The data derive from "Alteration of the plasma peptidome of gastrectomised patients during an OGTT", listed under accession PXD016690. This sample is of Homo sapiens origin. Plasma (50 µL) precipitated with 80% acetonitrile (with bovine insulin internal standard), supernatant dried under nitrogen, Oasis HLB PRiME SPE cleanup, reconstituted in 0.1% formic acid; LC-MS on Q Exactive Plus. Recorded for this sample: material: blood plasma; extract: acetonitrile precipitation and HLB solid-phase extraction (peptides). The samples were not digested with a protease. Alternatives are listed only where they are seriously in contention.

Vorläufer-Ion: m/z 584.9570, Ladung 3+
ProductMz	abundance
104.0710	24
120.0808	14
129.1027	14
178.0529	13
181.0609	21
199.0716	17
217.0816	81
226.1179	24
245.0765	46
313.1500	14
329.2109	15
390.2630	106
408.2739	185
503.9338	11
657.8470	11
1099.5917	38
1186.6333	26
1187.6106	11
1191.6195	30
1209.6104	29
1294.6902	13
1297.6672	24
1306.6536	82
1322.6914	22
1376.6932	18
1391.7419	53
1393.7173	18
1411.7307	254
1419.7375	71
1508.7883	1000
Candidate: DEPPQSPWDRVKDLA, 0.90
Precursor error: +0.7 ppm; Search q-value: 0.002; Protein: Apolipoprotein A-I (APOA1, P02647); Location: 25-39; Residues the ladder does not order: D1-E2, P7-A15
Peak annotations:
- a(2), 217.0816
- internal PQ, 226.1179
- b(2), 245.0765
- internal PQS, 313.1500
- y(11)^2+, 657.8470
- y(9), 1099.5917
- y(10), 1186.6333
- y(11)-NH3, 1297.6672
- y(12)-H2O, 1393.7173
- y(12), 1411.7307
- y(13), 1508.7883